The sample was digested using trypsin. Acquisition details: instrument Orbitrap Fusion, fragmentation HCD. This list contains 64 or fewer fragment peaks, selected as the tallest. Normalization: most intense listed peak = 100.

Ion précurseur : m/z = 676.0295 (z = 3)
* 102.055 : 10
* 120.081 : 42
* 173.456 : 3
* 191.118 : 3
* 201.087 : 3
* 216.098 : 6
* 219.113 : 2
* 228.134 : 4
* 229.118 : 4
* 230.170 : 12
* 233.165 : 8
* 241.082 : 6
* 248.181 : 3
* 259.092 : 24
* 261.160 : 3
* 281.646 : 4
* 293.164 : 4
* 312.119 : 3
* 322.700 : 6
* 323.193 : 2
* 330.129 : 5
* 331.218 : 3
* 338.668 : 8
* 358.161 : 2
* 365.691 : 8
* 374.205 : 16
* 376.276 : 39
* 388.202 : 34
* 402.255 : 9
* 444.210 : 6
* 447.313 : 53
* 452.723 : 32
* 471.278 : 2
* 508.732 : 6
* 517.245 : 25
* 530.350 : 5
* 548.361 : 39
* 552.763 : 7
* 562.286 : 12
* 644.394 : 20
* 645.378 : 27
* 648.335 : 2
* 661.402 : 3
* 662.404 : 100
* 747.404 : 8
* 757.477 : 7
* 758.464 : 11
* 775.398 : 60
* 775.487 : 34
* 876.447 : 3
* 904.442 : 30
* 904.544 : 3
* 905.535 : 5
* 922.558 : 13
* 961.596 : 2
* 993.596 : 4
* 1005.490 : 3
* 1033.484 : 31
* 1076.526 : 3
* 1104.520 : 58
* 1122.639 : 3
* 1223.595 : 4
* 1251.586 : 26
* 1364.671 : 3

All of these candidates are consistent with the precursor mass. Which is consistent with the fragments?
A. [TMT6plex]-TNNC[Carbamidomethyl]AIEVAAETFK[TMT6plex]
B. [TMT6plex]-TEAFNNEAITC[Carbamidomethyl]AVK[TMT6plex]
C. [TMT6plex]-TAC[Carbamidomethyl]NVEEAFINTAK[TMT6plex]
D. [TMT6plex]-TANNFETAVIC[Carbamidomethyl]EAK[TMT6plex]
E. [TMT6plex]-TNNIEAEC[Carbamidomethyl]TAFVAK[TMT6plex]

Choice C, [TMT6plex]-TAC[Carbamidomethyl]NVEEAFINTAK[TMT6plex].

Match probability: 0.99
What each peak is: 376.276 [y1]; 447.313 [y2]; 548.361 [y3]; 662.404 [y4]; 775.487 [y5]; 922.558 [y6]; 993.596 [y7]; 1122.639 [y8]; 331.218 [b1]; 402.255 [b2]; 562.286 [b3]; 775.398 [b5]; 904.442 [b6]; 1033.484 [b7]; 1104.520 [b8]; 1251.586 [b9]; 1364.671 [b10]; 530.350 [y3-H2O]; 644.394 [y4-H2O]; 645.378 [y4-NH3]; 322.700 [y4-H2O++]; 323.193 [y4-NH3++]; 757.477 [y5-H2O]; 758.464 [y5-NH3]; 904.544 [y6-H2O]; 905.535 [y6-NH3]; 747.404 [a5]; 876.447 [a6]; 1005.490 [a7]; 1076.526 [a8]; 1223.595 [a9]; 191.118 [internal AF-CO]; 201.087 [internal EA]; 216.098 [internal NT]; 219.113 [internal AF]; 228.134 [internal IN]; 229.118 [internal VE]; 233.165 [internal FI-CO]; 241.082 [internal EE-H2O]; 259.092 [internal EE]; 261.160 [internal FI]; 312.119 [internal EEA-H2O]; 330.129 [internal EEA]; 358.161 [internal VEE]; 102.055 [Imm-E]; 120.081 [Imm-F]; 230.170 [cleaved tag]